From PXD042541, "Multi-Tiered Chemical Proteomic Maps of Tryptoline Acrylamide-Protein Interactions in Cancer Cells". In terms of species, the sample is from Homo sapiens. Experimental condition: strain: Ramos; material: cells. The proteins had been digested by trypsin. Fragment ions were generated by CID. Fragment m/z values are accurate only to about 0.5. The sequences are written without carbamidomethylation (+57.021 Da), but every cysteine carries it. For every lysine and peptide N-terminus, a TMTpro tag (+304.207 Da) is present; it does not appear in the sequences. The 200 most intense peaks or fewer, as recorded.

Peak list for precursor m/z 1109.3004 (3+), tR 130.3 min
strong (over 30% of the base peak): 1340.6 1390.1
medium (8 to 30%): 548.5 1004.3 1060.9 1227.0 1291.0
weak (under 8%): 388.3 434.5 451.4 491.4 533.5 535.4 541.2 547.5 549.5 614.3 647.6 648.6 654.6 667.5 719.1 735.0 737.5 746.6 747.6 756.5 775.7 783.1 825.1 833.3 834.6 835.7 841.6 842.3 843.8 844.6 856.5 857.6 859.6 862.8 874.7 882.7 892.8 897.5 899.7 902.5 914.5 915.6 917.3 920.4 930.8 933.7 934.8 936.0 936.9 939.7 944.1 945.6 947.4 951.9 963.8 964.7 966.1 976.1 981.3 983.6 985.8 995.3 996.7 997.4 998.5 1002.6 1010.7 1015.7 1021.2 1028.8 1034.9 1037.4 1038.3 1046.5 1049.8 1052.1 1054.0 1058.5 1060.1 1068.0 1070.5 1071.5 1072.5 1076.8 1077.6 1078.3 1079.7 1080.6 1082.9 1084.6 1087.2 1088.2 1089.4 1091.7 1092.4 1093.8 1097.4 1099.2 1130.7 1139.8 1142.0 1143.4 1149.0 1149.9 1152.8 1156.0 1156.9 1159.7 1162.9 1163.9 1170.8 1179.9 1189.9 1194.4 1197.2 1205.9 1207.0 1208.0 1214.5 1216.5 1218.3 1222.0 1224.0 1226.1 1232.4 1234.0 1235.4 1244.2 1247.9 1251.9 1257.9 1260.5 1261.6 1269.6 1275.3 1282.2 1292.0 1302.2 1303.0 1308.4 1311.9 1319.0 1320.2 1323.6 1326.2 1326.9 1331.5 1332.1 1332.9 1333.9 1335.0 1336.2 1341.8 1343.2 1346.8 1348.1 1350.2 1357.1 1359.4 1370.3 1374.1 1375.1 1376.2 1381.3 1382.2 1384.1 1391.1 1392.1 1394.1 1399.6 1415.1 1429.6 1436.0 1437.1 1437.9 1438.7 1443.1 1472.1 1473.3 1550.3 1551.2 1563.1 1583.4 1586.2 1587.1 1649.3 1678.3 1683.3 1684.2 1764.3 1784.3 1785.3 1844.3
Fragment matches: 1390.1 [b19(2+)], 1340.6 [b18(2+)], 548.5 [y2], 1291.0 [b17(2+)], 1060.9 [b13(2+)], 1227.0 [b16(2+)], 1004.3 [b12(2+)], 1207.0 [y8], 825.1 [b9(2+)], 647.6 [y3], 775.7 [b8(2+)], 1089.4 [b14(2+)], 882.7 [b10(2+)], 746.6 [y4], 434.5 [y1-NH3], 719.1 [b7(2+)], 1002.6 [y6], 939.7 [b11(2+)], 451.4 [y1], 874.7 [y5], 549.5 [y2 M+1], 747.6 [y4 M+1], 1208.0 [y8 M+1], 648.6 [y3 M+1]
Call: KVEDVQELVDNELGFQQVVPK (99%)
Modified residues: only the fixed ones | Elemental formula: C131[13C]21H248N30[15N]6O45 | Backbone bonds with an ion: 14 of 20 | Organism: Homo sapiens